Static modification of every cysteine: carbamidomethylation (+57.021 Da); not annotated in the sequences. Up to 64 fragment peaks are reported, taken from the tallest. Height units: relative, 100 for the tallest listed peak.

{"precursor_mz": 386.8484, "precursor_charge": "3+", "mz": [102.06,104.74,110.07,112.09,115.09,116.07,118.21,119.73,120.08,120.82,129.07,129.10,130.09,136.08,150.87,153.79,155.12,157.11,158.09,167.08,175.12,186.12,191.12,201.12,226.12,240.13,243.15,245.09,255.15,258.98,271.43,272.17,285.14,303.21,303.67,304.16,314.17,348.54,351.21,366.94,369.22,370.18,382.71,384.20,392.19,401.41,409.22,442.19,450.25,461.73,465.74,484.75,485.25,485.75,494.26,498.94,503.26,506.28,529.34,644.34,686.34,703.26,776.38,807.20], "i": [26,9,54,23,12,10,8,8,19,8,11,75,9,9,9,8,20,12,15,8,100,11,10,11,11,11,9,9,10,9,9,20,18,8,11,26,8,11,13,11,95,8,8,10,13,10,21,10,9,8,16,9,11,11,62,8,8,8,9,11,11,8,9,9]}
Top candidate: NKS[Phospho]PPADPPR 0.99
Backbone bonds with an ion: 4 of 9
Source protein: Mitotic checkpoint serine/threonine-protein kinase BUB1 beta (BUB1B, O60566)
Protein positions: 541-550
Neutral mass: 1157.523 Da
Assignments: {"175.12": "y1", "272.17": "y2", "369.22": "y3", "243.15": "b2", "157.11": "y1-H2O", "158.09": "y1-NH3", "255.15": "y2-NH3", "351.21": "y3-H2O", "226.12": "b2-NH3", "409.22": "b4-H3PO4", "245.09": "b4-H2O 2+", "506.28": "b5-H3PO4", "112.09": "imm(R-NH3)"}

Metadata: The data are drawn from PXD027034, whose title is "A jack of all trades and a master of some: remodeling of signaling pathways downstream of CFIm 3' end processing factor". Biological source: Homo sapiens. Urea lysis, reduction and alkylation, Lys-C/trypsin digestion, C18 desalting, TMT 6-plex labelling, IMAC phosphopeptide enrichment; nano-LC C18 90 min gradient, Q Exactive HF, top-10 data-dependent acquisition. Instrument for these spectra: Q Exactive HF.